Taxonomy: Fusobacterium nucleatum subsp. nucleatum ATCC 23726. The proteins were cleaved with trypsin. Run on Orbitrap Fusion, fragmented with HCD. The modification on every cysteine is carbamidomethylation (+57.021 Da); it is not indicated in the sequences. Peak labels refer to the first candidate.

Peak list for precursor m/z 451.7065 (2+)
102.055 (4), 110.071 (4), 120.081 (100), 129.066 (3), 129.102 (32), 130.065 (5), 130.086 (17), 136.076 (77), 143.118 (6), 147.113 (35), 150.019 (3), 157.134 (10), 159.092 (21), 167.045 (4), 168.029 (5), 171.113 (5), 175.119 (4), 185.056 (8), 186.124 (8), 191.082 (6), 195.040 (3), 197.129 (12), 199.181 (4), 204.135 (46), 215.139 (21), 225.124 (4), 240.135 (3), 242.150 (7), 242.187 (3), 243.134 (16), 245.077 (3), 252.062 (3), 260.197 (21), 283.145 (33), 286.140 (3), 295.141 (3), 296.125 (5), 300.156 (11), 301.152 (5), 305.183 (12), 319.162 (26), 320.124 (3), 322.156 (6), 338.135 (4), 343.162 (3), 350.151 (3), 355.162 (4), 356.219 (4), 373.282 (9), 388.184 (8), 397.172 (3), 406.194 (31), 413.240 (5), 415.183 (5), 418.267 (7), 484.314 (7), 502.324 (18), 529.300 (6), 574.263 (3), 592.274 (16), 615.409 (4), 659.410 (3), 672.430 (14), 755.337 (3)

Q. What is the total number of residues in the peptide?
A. Length: 7 residues.

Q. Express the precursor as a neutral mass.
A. 901.398 Da, the result of (m/z minus 1.00728) times 2.

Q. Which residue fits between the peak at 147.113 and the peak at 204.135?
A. Spacing 57.022 -> glycine (G), residue mass 57.021.

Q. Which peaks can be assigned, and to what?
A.
| m/z | ion |
|---|---|
| 147.113 | y1 +K |
| 204.135 | y2 +G |
| 319.162 | y3 +N[Deamidated] |
| 406.194 | y4 +S |
| 592.274 | y5 +W |
| 755.337 | y6 +Y |
| 129.102 | y1-H2O |
| 130.086 | y1-NH3 |
| 186.124 | y2-H2O |
| 301.152 | y3-H2O |
| 388.184 | y4-H2O |
| 574.263 | y5-H2O |
| 283.145 | a2 |
| 322.156 | internal YW-CO |
| 350.151 | internal YW |
| 120.081 | immonium F |
| 136.076 | immonium Y |
| 159.092 | immonium W |

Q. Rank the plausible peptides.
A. FYWSN[Deamidated]GK (0.99)

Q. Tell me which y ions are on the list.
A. y1, y2, y3, y4, y5 and y6.

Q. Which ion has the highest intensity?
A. The annotation at m/z 120.081 is immonium F, which stands for the immonium ion of phenylalanine.